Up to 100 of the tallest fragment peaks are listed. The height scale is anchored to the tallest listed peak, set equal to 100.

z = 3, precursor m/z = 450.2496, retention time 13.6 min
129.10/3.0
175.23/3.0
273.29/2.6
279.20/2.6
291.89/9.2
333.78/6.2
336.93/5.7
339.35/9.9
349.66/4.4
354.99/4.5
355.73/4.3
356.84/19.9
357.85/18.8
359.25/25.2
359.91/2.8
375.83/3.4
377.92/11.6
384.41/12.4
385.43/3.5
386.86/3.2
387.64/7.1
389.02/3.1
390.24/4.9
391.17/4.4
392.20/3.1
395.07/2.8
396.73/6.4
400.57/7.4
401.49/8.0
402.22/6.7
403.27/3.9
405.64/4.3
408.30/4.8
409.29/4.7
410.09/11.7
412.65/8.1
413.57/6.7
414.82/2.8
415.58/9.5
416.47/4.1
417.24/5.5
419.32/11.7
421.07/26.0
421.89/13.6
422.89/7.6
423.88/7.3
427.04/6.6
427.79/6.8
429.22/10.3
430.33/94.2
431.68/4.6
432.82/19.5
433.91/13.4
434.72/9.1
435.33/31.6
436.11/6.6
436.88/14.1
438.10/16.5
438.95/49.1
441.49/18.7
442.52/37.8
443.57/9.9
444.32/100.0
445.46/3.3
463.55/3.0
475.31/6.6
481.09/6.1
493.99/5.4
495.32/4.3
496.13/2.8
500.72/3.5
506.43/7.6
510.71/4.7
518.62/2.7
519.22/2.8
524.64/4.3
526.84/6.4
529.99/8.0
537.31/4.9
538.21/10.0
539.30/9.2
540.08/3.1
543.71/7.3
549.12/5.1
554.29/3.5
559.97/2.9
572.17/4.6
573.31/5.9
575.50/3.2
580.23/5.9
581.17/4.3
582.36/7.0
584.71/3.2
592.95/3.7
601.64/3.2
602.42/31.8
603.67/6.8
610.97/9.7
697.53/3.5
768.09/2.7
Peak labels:
291.89: y4²⁺
384.41: b7²⁺
402.22: b4
444.32: parent-H2O³⁺
582.36: y4
Rank 1: SGKEHIDH[Carbamidomethyl]IKK
Posterior probability: 35%
Runners-up: SGKEHIDHIK[Carbamidomethyl]K [35%]
The site of the modification is ambiguous.
Precursor neutral mass: 1347.727 Da

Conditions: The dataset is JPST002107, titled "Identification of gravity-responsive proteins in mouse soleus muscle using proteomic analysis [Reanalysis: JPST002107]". Sample species: Mus musculus. Enzyme: trypsin. Fragmentation by CID; spectra measured on LTQ Orbitrap Elite. MS2 resolution: low (0.5 m/z tolerance).